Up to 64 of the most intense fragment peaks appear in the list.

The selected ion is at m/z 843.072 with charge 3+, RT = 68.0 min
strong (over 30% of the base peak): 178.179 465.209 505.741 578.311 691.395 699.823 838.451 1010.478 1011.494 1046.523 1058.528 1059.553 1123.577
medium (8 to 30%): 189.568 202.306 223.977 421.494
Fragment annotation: 465.209 is y4 | 838.451 is y7 +FLI | 1058.528 is y9 +GY | 1010.478 is b9 | 505.741 is b9++ | 1123.577 is b10 +I | 699.823 is b12++ +C(cam)D
Candidate: PVVHLDFSDIC(cam)DAGYFLISAC(cam)K
Estimated confidence: 0.90
Modifications: carbamidomethylation on C11 and carbamidomethylation on C21
Theoretical neutral mass: 2526.1923 Da
Bonds covered: 6 of 21
Protein: Serine-threonine kinase receptor-associated protein (wmd, Q9W1N4)

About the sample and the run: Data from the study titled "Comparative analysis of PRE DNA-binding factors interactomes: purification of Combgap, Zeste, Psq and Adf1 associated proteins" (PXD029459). Sample species: Drosophila melanogaster. The sample: strain: S2 cells; material: nuclear extract; extract: immunoprecipitation eluate. Proteins were cut into peptides with trypsin. Source instrument: Orbitrap Fusion Lumos.